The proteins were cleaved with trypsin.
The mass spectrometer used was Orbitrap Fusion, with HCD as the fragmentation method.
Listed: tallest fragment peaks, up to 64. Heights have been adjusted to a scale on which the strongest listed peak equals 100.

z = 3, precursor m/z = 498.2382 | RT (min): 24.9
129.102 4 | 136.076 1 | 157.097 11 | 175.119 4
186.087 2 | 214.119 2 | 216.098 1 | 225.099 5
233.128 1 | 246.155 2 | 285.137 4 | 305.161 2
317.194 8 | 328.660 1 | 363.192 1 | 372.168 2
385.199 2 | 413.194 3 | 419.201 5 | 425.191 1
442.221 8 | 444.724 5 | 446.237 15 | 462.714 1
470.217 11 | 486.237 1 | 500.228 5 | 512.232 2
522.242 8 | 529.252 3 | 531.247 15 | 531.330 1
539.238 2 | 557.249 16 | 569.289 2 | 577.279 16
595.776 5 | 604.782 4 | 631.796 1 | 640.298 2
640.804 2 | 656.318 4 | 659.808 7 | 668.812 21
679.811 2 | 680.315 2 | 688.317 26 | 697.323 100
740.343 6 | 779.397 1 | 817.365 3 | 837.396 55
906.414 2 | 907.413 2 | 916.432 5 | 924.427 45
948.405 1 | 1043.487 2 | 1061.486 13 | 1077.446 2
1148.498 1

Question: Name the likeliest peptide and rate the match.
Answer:
1. VGGAFHSPYMEAAR (almost certain, 99%)

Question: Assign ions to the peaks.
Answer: y1 (175.12); y2 (246.16); y3 (317.19); y4 (446.24); y5 (577.28); y6 (740.34); y7 (837.40); y7++ (419.20); y8 (924.43); y8++ (462.71); y9 (1061.49); y9++ (531.25); y10++ (604.78); y11++ (640.30); y12++ (668.81); y13++ (697.32); b2 (157.10); b3 (214.12); b6 (569.29); b7 (656.32); b7++ (328.66); b9 (916.43); b13++ (659.81); y8-H2O (906.41); y9-H2O (1043.49); y9-H2O++ (522.24); y10-H2O++ (595.78); y13-H2O++ (688.32); a2 (129.10); int(GGA) (186.09); int(HS) (225.10); int(FH) (285.14); int(FHS) (372.17); int(GAFH) (413.19); imm. Y (136.08); y11++ 13C (640.80); y8-H2O 13C (907.41)

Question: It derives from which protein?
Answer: [acyl-carrier-protein] S-malonyltransferase (baeC, A0A0D8FSJ5), residues 189 to 202.

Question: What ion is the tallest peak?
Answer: m/z 697.323 corresponds to y13++, i.e. the last 13 residues (GGAFHSPYMEAAR), charge 2+.